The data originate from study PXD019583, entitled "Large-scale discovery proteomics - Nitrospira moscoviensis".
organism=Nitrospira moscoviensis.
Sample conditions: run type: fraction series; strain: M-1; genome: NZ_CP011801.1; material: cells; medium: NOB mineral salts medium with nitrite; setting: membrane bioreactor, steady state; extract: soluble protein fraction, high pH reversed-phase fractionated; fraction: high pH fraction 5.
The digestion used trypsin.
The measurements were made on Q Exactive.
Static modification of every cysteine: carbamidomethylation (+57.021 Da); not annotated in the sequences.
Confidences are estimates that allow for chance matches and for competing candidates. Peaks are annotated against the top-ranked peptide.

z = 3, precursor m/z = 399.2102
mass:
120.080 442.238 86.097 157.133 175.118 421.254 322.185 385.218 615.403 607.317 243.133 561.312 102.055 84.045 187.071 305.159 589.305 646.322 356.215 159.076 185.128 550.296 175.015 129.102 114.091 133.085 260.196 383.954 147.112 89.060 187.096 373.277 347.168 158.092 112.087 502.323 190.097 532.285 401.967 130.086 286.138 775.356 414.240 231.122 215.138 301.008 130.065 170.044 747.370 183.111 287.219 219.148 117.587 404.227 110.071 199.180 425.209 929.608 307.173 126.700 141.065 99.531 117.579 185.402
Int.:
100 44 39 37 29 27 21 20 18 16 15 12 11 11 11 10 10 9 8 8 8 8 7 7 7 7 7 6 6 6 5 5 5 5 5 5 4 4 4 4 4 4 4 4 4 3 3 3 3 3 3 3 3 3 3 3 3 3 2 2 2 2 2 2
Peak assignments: 120.080 (immonium F), 442.238 (b4), 86.097 (immonium L/I), 175.118 (y1), 421.254 (y3), 322.185 (y2), 385.218 (b3), 607.317 (y5), 561.312 (a5), 102.055 (immonium E), 84.045 (immonium E-18), 187.071 (GE internal), 305.159 (y2-17), 589.305 (b5), 646.322 (b6), 159.076 (GE-28 internal), 550.296 (y4), 158.092 (y1-17), 112.087 (immonium R-17), 532.285 (y4-18), 286.138 (LDG internal), 404.227 (y3-17), 425.209 (b4-17)
Match: RLDGFGEVFR
Probability correct: 99%
Next best: none close
Modifications: none
Chemical formula: C54H82N16O15
Calculated monoisotopic mass: 1194.6146 Da
Precursor error: -4.8 ppm
From protein: Molybdenum cofactor biosynthesis protein B (moaB, A0A0K2GB33)
Organism: Nitrospira moscoviensis
Measured neutral mass: 1194.609 Da